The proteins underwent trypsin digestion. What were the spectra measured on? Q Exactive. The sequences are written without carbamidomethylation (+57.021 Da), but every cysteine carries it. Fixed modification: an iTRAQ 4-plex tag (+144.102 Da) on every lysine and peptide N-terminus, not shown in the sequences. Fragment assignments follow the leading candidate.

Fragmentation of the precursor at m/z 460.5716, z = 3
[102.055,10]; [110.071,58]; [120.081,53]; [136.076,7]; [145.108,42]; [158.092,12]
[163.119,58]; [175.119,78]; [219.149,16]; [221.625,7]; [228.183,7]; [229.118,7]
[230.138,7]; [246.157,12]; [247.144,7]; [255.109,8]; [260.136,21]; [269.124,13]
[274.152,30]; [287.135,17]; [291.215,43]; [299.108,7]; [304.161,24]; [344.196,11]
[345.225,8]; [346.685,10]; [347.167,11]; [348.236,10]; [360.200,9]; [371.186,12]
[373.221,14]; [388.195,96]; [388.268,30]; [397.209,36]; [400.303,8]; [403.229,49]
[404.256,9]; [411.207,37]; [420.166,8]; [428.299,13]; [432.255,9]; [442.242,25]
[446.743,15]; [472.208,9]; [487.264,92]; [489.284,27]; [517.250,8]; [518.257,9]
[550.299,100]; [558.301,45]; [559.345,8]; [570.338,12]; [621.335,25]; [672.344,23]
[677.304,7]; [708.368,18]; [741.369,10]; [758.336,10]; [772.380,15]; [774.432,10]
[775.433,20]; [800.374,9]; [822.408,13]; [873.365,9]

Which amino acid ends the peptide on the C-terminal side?
Arginine, R.

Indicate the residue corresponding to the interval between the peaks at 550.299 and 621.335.
A residue mass of 71.037, that of alanine (A), matches the observed gap of 71.036.

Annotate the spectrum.
mz,ion
175.119,y1 +R
304.161,y2 +E
403.229,y3 +V
550.299,y4 +F
621.335,y5 +A
708.368,y6 +S
822.408,y7 +N
260.136,b1 +D
388.195,b2 +Q
487.264,b3 +V
558.301,b4 +A
672.344,b5 +N
158.092,y1-NH3
287.135,y2-NH3
741.369,b6-H2O
360.200,a2
219.149,internal-FV-CO
229.118,internal-VE
247.144,internal-FV
102.055,immonium E
120.081,immonium F
145.108,intact tag

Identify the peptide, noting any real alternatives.
1) DQVANSAFVER (confidence 99%)

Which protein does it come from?
Heat shock protein HSP 90-alpha (Hsp90aa1, P07901), residues 501 to 511.

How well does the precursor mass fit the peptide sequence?
Calculated m/z 460.5727 implies an error of -2.4 ppm.